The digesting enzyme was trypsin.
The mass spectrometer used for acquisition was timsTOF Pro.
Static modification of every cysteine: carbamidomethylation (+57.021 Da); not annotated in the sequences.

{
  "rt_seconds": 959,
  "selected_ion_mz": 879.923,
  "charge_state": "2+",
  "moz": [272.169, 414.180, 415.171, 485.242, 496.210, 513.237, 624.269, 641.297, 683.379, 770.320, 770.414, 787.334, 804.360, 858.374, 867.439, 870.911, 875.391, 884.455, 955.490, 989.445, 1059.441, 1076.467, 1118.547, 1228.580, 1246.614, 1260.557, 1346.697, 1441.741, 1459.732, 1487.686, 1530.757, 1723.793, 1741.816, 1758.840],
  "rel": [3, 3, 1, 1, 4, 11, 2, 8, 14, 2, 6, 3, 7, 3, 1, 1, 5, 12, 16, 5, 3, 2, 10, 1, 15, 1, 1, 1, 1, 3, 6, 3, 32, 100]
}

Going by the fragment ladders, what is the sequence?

For the precursor at m/z 879.923 in charge state 2+, the neutral mass is 1757.831 Da.

y ladder, starting at 19.018 for water plus a proton, read from the C-terminus:
y2 272.169: +253.151 = tentatively P + R, order unknown
y? 683.379: +411.210 = an unread stretch
y? 770.414: +87.035 = S
y? 884.455: +114.041 = N
y? 955.490: +71.035 = A
y? 1118.547: +163.057 = Y
y? 1246.614: +128.067 = Q
y? 1459.732: +213.118 = tentatively G + R, or N + V, order unknown
y? 1530.757: +71.025 = A
Gap from the last y ion to MH+: 228.08 = tentatively M + P, or N + N, order unknown

b series, reading in from the N-terminus, initial value a proton (1.007):
b? 414.180: +413.173 = an unread stretch
b? 513.237: +99.057 = V
b? 641.297: +128.060 = Q
b? 804.360: +163.063 = Y
b? 875.391: +71.031 = A
b? 989.445: +114.054 = N
b? 1076.467: +87.022 = S
b? 1260.557: +184.090 = tentatively P + S, order unknown
b? 1487.686: +227.129 = tentatively A + R, or L/I + N, or Q + V, order unknown
From the last b ion to the whole peptide (MH+ - H2O): 253.14 = tentatively P + R, order unknown

From b 414.180, y 1459.732 and the neutral mass: 114.07 = N

That gives (228.08 Da)ANVQYANS(184.090 Da)(227.129 Da)(253.151 Da); these steps do not settle the rest.

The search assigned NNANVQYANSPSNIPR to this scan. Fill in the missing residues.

228.08 Da is NN, whose residues add up to 228.086.
184.090 Da is PS, whose residues add up to 184.085.
227.129 Da is NI, whose residues add up to 227.127.
253.151 Da is PR, whose residues add up to 253.154.
Calculated mass 1757.845 Da; observed 1757.831 Da.

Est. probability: 0.99
Marked peaks: 1758.84 -> precursor; 955.49 -> y9; 1246.61 -> y11; 683.38 -> y6; 884.46 -> y8; 513.24 -> b5; 1118.55 -> y10; 641.30 -> b6; 804.36 -> b7; 770.41 -> y7; 1530.76 -> y14; 875.39 -> b8; 989.45 -> b9; 496.21 -> b5-NH3; 787.33 -> b7-NH3; 858.37 -> b8-NH3; 1059.44 -> b10-NH3; 1487.69 -> b14; 272.17 -> y2; 414.18 -> b4; 624.27 -> b6-NH3; 1076.47 -> b10; 1260.56 -> b12; 1459.73 -> y13; 870.91 -> precursor-H2O²⁺; 485.24 -> a5; 867.44 -> y8-NH3